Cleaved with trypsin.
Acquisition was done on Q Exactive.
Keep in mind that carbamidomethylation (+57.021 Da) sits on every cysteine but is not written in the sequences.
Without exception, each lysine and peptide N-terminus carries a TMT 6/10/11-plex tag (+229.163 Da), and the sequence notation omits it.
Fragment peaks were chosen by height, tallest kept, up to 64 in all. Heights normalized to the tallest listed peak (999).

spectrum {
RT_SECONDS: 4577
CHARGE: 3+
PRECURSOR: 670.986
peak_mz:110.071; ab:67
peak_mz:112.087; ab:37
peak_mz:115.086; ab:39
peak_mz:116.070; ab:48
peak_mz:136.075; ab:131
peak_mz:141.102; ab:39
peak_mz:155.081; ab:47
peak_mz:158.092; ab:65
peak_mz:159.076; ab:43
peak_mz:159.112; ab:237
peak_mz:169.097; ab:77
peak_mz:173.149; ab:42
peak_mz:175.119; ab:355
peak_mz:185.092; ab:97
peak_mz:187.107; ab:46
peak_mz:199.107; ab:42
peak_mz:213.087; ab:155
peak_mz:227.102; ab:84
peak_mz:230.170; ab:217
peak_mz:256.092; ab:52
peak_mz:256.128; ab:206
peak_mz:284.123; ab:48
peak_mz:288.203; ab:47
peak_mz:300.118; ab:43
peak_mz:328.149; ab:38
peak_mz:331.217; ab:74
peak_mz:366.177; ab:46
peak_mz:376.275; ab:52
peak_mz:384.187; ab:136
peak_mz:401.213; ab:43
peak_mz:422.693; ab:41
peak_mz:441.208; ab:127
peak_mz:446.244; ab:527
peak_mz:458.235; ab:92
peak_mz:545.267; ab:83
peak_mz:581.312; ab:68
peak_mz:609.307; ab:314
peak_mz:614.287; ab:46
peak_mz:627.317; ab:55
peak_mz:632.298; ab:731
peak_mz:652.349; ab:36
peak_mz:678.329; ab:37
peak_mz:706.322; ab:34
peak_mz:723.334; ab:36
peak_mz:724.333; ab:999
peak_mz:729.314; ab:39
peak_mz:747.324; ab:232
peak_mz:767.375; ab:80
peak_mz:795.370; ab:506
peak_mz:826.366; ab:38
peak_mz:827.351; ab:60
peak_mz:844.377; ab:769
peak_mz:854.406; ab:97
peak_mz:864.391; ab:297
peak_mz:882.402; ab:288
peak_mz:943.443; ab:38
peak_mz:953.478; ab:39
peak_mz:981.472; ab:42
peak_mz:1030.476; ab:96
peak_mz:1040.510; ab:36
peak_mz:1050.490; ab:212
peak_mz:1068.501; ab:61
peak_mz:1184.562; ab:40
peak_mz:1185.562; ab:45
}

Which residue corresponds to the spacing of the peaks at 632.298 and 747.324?
The peaks are 115.026 apart, matching aspartate (D) with residue mass 115.027.

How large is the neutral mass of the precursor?
(m/z − 1.00728) × 3 = 2009.936 Da.

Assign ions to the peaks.
175.119 is y_1 +R | 401.213 is y_3 +PE | 458.235 is y_4 +G | 545.267 is y_5 +S | 632.298 is y_6 +S | 747.324 is y_7 +D | 844.377 is y_8 +P | 422.693 is y_8^2 | 943.443 is y_9 +V | 1030.476 is y_10 +S | 331.217 is b_1 +T | 446.244 is b_2 +D | 609.307 is b_3 +Y | 724.333 is b_4 +N[+0.9840] | 795.370 is b_5 +A | 882.402 is b_6 +S | 981.472 is b_7 +V | 1068.501 is b_8 +S | 158.092 is y_1-NH3 | 384.187 is y_3-NH3 | 441.208 is y_4-NH3 | 614.287 is y_6-H2O | 729.314 is y_7-H2O | 826.366 is y_8-H2O | 827.351 is y_8-NH3 | 706.322 is b_4-H2O | 864.391 is b_6-H2O | 1050.490 is b_8-H2O | 581.312 is a_3 | 767.375 is a_5 | 854.406 is a_6 | 953.478 is a_7 | 1040.510 is a_8 | 155.081 is internal-GP | 159.076 is internal-AS | 159.112 is internal-SV-CO | 169.097 is internal-SV-H2O | 185.092 is internal-PD-CO | 187.107 is internal-SV | 199.107 is internal-PE-CO | 213.087 is internal-PD | 227.102 is internal-PE | 284.123 is internal-GPE | 300.118 is internal-PDS | 112.087 is immonium R-NH3 | 136.075 is immonium Y | 230.170 is intact tag

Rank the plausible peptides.
1) TDYN[+0.9840]ASVSVPDSSGPER	almost certain, 99%

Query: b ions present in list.
b1, b2, b3, b4, b5, b6, b7 and b8.